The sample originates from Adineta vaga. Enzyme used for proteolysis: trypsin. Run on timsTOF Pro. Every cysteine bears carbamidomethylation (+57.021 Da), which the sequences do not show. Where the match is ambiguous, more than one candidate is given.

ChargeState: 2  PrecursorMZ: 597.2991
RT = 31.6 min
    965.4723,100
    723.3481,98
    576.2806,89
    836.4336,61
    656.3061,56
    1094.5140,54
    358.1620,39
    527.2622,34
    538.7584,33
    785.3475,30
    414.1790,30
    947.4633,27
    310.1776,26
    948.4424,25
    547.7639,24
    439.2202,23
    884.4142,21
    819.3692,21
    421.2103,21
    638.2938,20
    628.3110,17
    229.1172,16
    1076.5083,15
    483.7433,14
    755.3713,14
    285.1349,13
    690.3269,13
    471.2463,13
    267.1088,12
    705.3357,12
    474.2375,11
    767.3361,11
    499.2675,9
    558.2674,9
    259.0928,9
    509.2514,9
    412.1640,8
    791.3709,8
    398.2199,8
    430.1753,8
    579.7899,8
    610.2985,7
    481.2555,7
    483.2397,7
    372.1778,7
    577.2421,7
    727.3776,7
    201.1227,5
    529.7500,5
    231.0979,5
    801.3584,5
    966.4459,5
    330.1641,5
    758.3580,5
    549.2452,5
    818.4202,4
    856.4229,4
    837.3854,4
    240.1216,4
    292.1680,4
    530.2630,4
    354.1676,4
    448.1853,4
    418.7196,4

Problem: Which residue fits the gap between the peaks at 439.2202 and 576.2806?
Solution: The residue mass of histidine (H) is 137.0589, which matches the gap of 137.0604.

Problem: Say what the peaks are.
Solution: {"965.4723": "y7", "723.3481": "y5", "576.2806": "y4", "836.4336": "y6", "1094.5140": "y8", "358.1620": "b3", "527.2622": "int ELFH", "538.7584": "y8-H2O^2+", "414.1790": "int FHE", "947.4633": "y7-H2O", "310.1776": "y2", "948.4424": "y7-NH3", "547.7639": "y8^2+", "439.2202": "y3", "884.4142": "b7", "421.2103": "y3-H2O", "229.1172": "b2", "1076.5083": "y8-H2O", "755.3713": "b6", "285.1349": "int FH", "471.2463": "b4", "267.1088": "int HE", "705.3357": "y5-H2O", "474.2375": "y7-H2O^2+", "558.2674": "y4-H2O", "259.0928": "int EE", "412.1640": "int HEY-H2O", "398.2199": "int LFH", "430.1753": "int HEY", "483.2397": "y7^2+", "372.1778": "int EEL", "577.2421": "int FHEY", "727.3776": "a6", "201.1227": "a2", "231.0979": "int EE-CO", "330.1641": "a3", "818.4202": "y6-H2O", "856.4229": "a7", "292.1680": "y2-H2O", "354.1676": "int EEL-H2O", "418.7196": "y6^2+"}

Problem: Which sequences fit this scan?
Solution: VEELFHEYK
Confidence in the match: 0.99

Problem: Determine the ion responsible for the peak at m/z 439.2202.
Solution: m/z 439.2202 is assigned as y3, that is, the last 3 residues (EYK), charge 1+.

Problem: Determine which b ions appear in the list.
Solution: b2, b3, b4, b6 and b7.